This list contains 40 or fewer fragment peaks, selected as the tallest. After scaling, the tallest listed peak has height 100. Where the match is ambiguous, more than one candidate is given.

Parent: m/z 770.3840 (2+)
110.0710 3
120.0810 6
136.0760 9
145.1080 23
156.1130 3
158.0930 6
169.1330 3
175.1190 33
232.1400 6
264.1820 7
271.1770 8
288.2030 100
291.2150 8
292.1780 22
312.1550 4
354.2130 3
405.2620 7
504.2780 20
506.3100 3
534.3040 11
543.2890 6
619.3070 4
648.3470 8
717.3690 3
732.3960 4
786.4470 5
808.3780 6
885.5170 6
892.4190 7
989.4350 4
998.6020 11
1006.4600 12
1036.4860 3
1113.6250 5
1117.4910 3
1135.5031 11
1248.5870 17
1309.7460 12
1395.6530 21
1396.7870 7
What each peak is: 175.1190 = y1 +R; 288.2030 = y2 +L; 504.2780 = y4 +TD; 619.3070 = y5 +D; 892.4190 = y7 +C(+57.02)L; 1006.4600 = y8 +N; 1135.5031 = y9 +E; 1248.5870 = y10 +L; 292.1780 = b1 +(+144.10)-F; 405.2620 = b2 +L; 534.3040 = b3 +E; 648.3470 = b4 +N; 808.3780 = b5 +C(+57.02); 1036.4860 = b7 +LD; 158.0930 = y1-NH3; 271.1770 = y2-NH3; 989.4350 = y8-NH3; 1117.4910 = y9-H2O; 264.1820 = a1; 506.3100 = a3; 120.0810 = immonium F; 145.1080 = tag ion
Peptide candidates:
- (+144.10)-FLENC(+57.02)LDTDLR - secure, 99%
Modifications: an iTRAQ 4-plex tag on the N-terminus and carbamidomethylation on C5
Error: +0.9 ppm
Backbone bonds with an ion: 9 of 10
Measured neutral mass: 1538.753 Da

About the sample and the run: Source organism: Mus musculus. Recorded for this sample: material: sperm; itraq mix: Cmtm4 knockout and wild type. The proteins were cleaved with trypsin. Acquisition was done on Q Exactive.